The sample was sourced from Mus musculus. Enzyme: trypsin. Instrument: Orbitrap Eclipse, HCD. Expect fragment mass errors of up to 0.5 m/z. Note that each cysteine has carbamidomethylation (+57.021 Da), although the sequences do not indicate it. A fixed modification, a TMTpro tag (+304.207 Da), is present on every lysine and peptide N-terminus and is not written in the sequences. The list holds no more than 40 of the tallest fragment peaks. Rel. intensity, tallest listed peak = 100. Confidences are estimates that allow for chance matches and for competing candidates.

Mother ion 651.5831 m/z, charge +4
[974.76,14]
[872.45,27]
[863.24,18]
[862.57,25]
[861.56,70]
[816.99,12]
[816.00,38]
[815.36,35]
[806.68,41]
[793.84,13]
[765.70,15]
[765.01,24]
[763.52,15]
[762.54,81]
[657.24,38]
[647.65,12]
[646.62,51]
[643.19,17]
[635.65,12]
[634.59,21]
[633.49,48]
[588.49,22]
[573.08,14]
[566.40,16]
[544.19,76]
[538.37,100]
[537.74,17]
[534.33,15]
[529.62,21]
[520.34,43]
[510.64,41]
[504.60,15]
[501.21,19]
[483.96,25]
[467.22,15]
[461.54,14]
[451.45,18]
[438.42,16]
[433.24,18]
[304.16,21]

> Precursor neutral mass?
2602.303 Da, obtained as 4 × (m/z − 1.00728).

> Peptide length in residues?
A total of 19 residues.

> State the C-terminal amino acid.
R (arginine).

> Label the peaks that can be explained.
[(304.16, "y2 +ER"), (433.24, "y3 +E"), (520.34, "y4 +S"), (633.49, "y5 +L"), (762.54, "y6 +E"), (861.56, "y7 +V"), (974.76, "y8 +I"), (538.37, "y9^2 +T"), (588.49, "b7^2"), (657.24, "b8^2 +H"), (765.01, "b10^2 +SE"), (510.64, "b10^3"), (815.36, "b11^2 +T"), (544.19, "b11^3"), (806.68, "b11-18^2"), (863.24, "b12-18^2"), (646.62, "y11^2 or b3"), (634.59, "y5+i"), (763.52, "y6+i"), (862.57, "y7+i")]

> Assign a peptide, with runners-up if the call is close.
LIDERDEHSETIVELSEER
Posterior probability: 99%